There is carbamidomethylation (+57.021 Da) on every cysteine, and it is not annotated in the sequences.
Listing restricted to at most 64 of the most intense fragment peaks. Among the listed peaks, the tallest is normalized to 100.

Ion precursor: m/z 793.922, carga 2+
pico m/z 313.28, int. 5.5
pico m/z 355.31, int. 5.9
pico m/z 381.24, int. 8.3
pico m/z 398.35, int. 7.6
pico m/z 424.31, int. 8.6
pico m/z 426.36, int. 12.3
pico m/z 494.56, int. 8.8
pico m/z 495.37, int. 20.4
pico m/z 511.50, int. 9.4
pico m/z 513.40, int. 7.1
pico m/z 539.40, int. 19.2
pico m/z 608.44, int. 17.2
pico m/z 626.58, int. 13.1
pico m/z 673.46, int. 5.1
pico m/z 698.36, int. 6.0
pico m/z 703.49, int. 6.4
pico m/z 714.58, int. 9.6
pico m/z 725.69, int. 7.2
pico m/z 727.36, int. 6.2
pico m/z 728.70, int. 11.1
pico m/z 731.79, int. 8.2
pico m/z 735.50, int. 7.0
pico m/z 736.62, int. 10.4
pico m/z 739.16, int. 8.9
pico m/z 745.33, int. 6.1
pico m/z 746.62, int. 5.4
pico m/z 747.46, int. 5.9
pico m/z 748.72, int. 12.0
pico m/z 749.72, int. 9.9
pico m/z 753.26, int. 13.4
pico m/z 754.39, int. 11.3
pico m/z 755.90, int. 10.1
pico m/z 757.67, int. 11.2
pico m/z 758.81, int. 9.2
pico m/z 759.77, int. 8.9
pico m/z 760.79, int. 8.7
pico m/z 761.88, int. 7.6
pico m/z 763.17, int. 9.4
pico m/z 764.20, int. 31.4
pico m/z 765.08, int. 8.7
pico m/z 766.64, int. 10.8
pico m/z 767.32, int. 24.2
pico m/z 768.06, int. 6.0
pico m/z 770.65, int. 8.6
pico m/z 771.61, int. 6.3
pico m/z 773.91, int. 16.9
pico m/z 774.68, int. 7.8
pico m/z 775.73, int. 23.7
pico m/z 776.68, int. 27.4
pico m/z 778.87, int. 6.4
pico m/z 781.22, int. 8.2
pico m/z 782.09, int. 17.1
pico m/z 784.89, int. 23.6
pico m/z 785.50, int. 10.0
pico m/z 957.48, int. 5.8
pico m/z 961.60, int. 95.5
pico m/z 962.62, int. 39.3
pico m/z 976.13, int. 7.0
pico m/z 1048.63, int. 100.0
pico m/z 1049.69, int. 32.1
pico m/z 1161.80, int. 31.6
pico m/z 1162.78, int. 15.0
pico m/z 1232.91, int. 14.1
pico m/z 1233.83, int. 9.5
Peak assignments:
735.50 → y7
961.60 → y9 +PE
1048.63 → y10 +S
1161.80 → y11 +L
1232.91 → y12 +A
673.46 → y13++ +L
355.31 → b4
426.36 → b5 +A
539.40 → b6 +L
626.58 → b7 +S
608.44 → b7-H2O
398.35 → a5
511.50 → a6
784.89 → prec-H2O++
962.62 → y9 isotope
1049.69 → y10 isotope
1162.78 → y11 isotope
1233.83 → y12 isotope
Shortlist:
1. LGALALSPEGSTSLDR, 90%
Modified residues: none
Bond coverage: 6 of 15
Organism: Canis lupus
Measured neutral mass: 1585.829 Da
Residues whose order the peaks leave open: L1-A3, P8-E9, G10-R16

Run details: This sample is of Canis lupus familiaris origin. Sample details: treatment: GST-galectin 8 pull-down; extract: apical biotinylation and two-step affinity purification. Digestion was done with trypsin. MS instrument: LTQ Orbitrap Elite | fragmentation: CID. Fragment m/z values are accurate only to about 0.5.